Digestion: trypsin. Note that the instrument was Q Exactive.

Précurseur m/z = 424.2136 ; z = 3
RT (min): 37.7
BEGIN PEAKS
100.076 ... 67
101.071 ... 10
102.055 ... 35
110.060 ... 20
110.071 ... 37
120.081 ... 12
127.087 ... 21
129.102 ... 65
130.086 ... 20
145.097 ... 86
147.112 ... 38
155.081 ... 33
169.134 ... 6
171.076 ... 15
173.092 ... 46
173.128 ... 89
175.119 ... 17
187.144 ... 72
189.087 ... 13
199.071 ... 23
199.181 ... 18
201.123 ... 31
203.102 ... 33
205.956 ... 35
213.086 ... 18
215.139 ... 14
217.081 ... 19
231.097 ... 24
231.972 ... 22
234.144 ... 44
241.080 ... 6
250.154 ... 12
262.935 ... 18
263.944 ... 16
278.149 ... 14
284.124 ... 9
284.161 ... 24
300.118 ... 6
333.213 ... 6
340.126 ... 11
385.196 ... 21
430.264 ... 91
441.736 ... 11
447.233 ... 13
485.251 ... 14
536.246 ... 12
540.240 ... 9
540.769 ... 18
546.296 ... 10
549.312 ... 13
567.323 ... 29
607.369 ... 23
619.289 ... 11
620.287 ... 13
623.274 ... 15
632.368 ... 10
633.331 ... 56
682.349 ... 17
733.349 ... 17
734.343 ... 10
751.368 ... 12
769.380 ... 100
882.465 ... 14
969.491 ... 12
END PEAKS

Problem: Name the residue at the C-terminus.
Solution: Lysine, symbol K.

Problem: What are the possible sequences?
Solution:
1) ATESISDHPVSK (high)

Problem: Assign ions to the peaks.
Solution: 102.055 -> imm(E) | 110.071 -> imm(H) | 129.102 -> y1-H2O | 130.086 -> y1-NH3 | 145.097 -> a2 | 147.112 -> y1 | 155.081 -> b2-H2O | 173.092 -> b2 | 173.128 -> int. SI-CO | 189.087 -> int. ES-CO | 199.071 -> int. ES-H2O | 201.123 -> int. SI | 203.102 -> int. TE-CO | 213.086 -> int. TE-H2O | 217.081 -> int. ES | 231.097 -> int. TE | 234.144 -> y2 | 284.124 -> b3-H2O | 284.161 -> int. PVS | 333.213 -> y3 | 340.126 -> int. SDH | 385.196 -> y7^2 | 430.264 -> y4 | 441.736 -> y8^2 | 485.251 -> y9^2 | 540.769 -> y10-H2O^2 | 549.312 -> y5-H2O | 567.323 -> y5 | 682.349 -> y6 | 751.368 -> y7-H2O | 769.380 -> y7 | 882.465 -> y8 | 969.491 -> y9